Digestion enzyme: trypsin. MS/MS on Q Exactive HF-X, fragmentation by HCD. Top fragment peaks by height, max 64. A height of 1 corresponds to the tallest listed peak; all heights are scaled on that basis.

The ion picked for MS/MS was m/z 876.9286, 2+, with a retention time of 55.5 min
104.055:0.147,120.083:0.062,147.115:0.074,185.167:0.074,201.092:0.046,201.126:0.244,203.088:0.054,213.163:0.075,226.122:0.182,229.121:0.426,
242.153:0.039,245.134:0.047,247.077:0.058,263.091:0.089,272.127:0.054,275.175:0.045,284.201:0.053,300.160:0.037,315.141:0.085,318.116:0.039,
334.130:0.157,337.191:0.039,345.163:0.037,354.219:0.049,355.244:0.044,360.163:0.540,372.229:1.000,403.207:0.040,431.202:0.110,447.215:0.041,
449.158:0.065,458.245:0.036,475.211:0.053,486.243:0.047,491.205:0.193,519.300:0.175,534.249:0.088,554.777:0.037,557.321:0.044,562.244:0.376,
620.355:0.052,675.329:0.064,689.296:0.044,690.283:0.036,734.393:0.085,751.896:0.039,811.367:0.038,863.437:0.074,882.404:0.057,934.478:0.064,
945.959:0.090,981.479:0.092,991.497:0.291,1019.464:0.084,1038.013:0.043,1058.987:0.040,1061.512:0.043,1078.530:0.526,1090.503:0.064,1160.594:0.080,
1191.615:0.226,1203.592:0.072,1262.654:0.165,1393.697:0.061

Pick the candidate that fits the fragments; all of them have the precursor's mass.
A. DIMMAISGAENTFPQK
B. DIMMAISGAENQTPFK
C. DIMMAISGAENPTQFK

A: DIMMAISGAENTFPQK.

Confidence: 99%
Ion assignments:
104.055 → M immonium
120.083 → F immonium
147.115 → y1
201.126 → a2
203.088 → int. MA
226.122 → int. PQ
229.121 → b2
245.134 → int. IM
263.091 → int. MM
275.175 → y2
334.130 → int. MMA
354.219 → y3-H2O
360.163 → b3
372.229 → y3
403.207 → int. MAIS
447.215 → int. IMMA
491.205 → b4
519.300 → y4
534.249 → a5
562.244 → b5
675.329 → b6
734.393 → y6
863.437 → y7
934.478 → y8
991.497 → y9
1019.464 → b10
1061.512 → y10-NH3
1078.530 → y10
1191.615 → y11
1262.654 → y12
1393.697 → y13